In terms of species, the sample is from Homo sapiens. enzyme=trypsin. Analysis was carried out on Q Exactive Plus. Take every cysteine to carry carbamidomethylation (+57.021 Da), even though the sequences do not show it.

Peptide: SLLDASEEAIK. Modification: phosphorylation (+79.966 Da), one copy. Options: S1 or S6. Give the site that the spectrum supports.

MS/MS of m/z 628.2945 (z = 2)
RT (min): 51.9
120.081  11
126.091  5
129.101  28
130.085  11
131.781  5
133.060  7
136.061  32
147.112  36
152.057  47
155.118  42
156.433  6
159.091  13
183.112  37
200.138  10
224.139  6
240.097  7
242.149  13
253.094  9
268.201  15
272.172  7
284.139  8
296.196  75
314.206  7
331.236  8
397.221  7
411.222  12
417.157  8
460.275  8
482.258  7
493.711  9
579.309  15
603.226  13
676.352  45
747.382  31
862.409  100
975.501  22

On the basis of y6 at 676.352, y7 at 747.382 and y8 at 862.409, the site that fits is S1, not S6. Answer: S1 (S[Phospho]LLDASEEAIK).

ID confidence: high
Fragment ions: y1-H2O = 129.101, y1-NH3 = 130.085, y1 = 147.112, b2-H3PO4 = 183.112, a2 = 253.094, b3-H3PO4 = 296.196, y3-NH3 = 314.206, y3 = 331.236, b4-H3PO4 = 411.222, internal ASEE = 417.157, y4 = 460.275, b5-H3PO4 = 482.258, precursor-H3PO4^2 = 579.309, y6 = 676.352, y7 = 747.382, y8 = 862.409, y9 = 975.501